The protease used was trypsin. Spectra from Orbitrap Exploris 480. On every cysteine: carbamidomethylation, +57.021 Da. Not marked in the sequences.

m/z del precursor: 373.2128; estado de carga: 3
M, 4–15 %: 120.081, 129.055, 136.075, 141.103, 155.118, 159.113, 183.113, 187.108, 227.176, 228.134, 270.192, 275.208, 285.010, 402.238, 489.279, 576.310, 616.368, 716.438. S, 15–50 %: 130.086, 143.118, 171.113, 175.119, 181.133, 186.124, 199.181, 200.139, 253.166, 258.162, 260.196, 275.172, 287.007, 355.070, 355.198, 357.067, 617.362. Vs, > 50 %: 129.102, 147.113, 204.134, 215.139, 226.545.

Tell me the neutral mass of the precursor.
The value is 1116.617 Da, the product of (m/z − 1.00728) and 3.

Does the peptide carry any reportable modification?
None to report.

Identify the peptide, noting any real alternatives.
NISSVDVQKK - 99%

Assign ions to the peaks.
y1-H2O+ 129.10
y1-NH3+ 130.09
y1+ 147.11
a2+ 200.14
b2+ 228.13
y2+ 275.21
y7++ 402.24
y5+ 617.36
y6+ 716.44

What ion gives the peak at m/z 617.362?
It is y5+ at m/z 617.362: the last 5 residues (DVQKK), charge 1+.

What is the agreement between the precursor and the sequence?
Expected m/z 373.2119; deviation +2.4 ppm.

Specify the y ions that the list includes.
y1, y2, y5, y6 and y7.

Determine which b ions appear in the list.
b2.